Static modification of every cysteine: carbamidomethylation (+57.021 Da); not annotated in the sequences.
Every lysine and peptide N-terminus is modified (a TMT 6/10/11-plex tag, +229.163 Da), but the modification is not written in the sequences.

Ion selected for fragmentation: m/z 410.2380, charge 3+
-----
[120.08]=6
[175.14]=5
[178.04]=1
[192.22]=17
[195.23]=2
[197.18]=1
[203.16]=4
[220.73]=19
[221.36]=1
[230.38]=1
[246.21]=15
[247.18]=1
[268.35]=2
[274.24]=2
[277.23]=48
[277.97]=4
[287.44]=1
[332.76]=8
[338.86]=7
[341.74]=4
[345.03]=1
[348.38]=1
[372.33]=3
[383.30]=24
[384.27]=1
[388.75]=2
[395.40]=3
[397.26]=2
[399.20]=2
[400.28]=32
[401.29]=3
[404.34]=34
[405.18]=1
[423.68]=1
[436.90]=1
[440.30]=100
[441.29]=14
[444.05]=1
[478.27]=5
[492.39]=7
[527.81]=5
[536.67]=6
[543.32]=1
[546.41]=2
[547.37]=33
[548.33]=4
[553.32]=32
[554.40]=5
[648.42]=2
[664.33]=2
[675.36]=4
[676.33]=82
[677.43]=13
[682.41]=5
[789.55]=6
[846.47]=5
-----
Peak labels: 120.08 is imm F; 175.14 is y1; 192.22 is y3²⁺; 220.73 is y4²⁺; 246.21 is y2; 277.23 is y5²⁺; 332.76 is y6-H2O²⁺; 338.86 is b4²⁺; 341.74 is y6²⁺; 372.33 is a2; 383.30 is y3; 384.27 is y3 M+1; 395.40 is b5²⁺; 400.28 is b2; 401.29 is b2 M+1; 404.34 is p-H2O³⁺; 440.30 is y4; 441.29 is y4 M+1; 492.39 is b7²⁺; 527.81 is b8²⁺; 547.37 is b3; 548.33 is b3 M+1; 553.32 is y5; 554.40 is y5 M+1; 676.33 is b4; 677.43 is b4 M+1; 682.41 is y6; 789.55 is b5; 846.47 is b6
Proposed peptide: GIFELGHAR, near certain, 99%
Mass error: -0.4 ppm
Matched intensity: 91%
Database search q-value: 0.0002
Protein: Probable imidazolonepropionase (PAPYR_72, A0ABQ8UUS8)
Protein positions: 237-245
Precursor neutral mass: 1227.692 Da
Order not fixed by the main ion series: G1-I2

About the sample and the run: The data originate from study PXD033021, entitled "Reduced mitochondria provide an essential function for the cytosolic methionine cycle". Organism(s): Paratrimastix pyriformis. Sample conditions: material: cells; tmt channels: differential centrifugation subcellular fractions (LOPIT). enzyme=trypsin. Measured on Orbitrap Fusion (CID). The fragment scans are low resolution (about ±0.5 m/z).